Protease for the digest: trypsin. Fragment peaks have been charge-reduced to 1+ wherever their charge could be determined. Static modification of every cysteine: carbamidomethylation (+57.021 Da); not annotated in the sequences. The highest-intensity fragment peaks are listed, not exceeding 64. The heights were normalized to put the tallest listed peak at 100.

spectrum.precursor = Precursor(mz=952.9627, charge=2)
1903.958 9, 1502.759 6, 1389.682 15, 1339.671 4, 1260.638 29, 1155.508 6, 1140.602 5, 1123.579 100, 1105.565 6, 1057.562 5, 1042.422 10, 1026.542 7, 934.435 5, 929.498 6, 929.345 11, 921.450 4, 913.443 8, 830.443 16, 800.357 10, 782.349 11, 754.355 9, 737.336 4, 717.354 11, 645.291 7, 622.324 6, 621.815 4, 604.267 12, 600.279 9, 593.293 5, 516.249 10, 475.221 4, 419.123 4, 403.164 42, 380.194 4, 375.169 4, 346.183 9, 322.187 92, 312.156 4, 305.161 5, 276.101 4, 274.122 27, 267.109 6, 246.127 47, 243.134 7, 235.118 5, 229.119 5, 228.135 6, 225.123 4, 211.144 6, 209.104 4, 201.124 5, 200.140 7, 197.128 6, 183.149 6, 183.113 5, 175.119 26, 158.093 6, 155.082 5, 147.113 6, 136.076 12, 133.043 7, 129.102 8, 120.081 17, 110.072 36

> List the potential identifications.
CIELEHPLLAEYDFR
Match confidence: firm

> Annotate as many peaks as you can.
imm(H) 110.072
imm(F) 120.081
a1 133.043
imm(Y) 136.076
y1-NH3 158.093
y1 175.119
internal PL-CO 183.149
internal PL 211.144
internal IE-H2O 225.123
internal HP 235.118
internal IE 243.134
a2 246.127
internal EH 267.109
b2 274.122
y2-NH3 305.161
y2 322.187
a3 375.169
internal LEH 380.194
b3 403.164
b4 516.249
y4 600.279
y10-H2O 2+ 621.815
b5 645.291
a6 754.355
b6 782.349
y6 800.357
y7 913.443
b9 1105.565
y9 1123.579
y10 1260.638
y11 1389.682
y12 1502.759

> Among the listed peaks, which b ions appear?
b2, b3, b4, b5, b6 and b9.

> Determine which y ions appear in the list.
y1, y2, y4, y6, y7, y9, y10, y11 and y12.

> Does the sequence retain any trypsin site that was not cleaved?
It has none.

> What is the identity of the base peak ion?
Ion y9 is the peak at m/z 1123.579: the last 9 residues (PLLAEYDFR), charge 1+.